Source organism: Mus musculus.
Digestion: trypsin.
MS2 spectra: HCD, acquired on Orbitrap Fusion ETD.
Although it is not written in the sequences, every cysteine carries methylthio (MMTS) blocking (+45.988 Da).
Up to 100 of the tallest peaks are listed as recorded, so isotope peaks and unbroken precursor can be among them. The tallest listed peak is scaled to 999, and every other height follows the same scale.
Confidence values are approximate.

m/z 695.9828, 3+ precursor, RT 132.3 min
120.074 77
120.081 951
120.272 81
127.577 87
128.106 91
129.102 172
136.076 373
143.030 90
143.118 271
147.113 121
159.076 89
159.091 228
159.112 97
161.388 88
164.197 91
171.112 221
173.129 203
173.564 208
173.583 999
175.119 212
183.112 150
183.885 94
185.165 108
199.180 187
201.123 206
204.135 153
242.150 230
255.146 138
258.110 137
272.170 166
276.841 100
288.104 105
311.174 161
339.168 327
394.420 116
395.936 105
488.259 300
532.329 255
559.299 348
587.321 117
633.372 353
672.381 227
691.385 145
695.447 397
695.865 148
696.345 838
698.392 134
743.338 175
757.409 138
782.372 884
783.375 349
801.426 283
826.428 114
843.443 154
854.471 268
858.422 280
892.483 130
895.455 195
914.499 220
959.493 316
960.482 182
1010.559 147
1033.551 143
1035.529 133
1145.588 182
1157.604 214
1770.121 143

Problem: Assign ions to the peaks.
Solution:
* 175.119 = y1
* 272.170 = y2
* 532.329 = y4
* 633.372 = y5
* 782.372 = y6
* 895.455 = y7
* 339.168 = b3
* 743.338 = b6
* 255.146 = y2-NH3
* 311.174 = a3
* 120.081 = F immonium
* 783.375 = y6 iso1

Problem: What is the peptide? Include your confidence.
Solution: {"[Gln->pyro-Glu]-QNLFQEADDFLCTFLPR": "secure"}

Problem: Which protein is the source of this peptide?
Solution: Proteasome activator complex subunit 2 (Psme2, P97372), residues 22 to 38.